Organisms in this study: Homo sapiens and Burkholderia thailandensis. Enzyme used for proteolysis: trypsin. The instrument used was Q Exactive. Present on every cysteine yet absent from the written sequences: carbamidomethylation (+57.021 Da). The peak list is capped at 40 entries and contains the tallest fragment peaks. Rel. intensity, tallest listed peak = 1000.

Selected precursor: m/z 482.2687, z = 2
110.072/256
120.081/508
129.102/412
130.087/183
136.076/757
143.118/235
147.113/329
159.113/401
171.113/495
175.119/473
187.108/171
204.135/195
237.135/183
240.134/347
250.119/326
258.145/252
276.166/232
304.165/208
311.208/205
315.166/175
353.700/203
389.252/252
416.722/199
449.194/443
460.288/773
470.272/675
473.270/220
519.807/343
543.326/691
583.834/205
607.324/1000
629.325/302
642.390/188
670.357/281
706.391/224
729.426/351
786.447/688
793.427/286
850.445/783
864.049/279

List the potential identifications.
LGSVM[Oxidation]ALTR - secure, 99%

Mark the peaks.
607.324 y5, 850.445 y8, 460.288 y4, 543.326 y5-CH4SO, 786.447 y8-CH4SO, 171.113 b2, 175.119 y1, 159.113 int(SV-CO), 729.426 y7-CH4SO, 240.134 b3-H2O, 793.427 y7, 670.357 b7-H2O, 389.252 y3, 258.145 b3, 143.118 a2, 276.166 y2, 706.391 y6, 304.165 y5++, 353.700 y6++, 416.722 y8-H2O++, 642.390 y6-CH4SO, 187.108 int(SV)